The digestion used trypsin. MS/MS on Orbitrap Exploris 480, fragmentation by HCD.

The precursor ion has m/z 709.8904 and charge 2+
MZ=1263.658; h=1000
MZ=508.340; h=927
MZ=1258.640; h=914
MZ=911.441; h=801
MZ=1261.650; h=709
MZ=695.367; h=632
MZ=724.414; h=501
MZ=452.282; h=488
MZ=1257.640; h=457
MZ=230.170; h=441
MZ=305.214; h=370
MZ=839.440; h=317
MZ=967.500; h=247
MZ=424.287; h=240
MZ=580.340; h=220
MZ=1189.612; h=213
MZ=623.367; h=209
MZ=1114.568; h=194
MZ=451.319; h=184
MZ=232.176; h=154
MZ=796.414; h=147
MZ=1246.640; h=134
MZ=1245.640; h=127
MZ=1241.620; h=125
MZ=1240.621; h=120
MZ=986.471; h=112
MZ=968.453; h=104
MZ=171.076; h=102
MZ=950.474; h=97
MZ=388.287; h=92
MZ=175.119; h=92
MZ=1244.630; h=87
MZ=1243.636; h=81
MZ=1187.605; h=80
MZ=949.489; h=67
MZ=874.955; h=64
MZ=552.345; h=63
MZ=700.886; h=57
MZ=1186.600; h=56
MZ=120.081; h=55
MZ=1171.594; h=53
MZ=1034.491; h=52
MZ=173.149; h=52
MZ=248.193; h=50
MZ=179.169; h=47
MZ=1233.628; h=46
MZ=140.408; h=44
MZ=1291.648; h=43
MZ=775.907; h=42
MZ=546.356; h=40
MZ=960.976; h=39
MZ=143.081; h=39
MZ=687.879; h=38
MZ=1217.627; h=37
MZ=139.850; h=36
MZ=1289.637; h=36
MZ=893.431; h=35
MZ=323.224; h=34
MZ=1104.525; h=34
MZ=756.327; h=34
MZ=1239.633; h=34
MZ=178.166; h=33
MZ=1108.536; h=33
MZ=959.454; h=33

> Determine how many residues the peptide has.
A total of 7 residues.

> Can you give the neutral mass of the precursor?
1417.766 Da, the result of (m/z minus 1.00728) times 2.

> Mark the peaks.
451.319 → y1
508.340 → y2
623.367 → y3
724.414 → y4
839.440 → y5
967.500 → y6
452.282 → b1
580.340 → b2
695.367 → b3
796.414 → b4
911.441 → b5
968.453 → b6
949.489 → y6-H2O
950.474 → y6-NH3
893.431 → b5-H2O
424.287 → a1
552.345 → a2
700.886 → precursor-H2O²⁺
120.081 → immonium F
305.214 → whole tag

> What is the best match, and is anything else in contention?
1. (tmtpro)-FQDTDGK(tmtpro) 99%

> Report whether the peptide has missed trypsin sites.
Zero.

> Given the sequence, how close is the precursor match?
The computed m/z is 709.8922; the error is therefore -2.5 ppm.

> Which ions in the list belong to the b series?
b1, b2, b3, b4, b5 and b6.

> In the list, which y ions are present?
y1, y2, y3, y4, y5 and y6.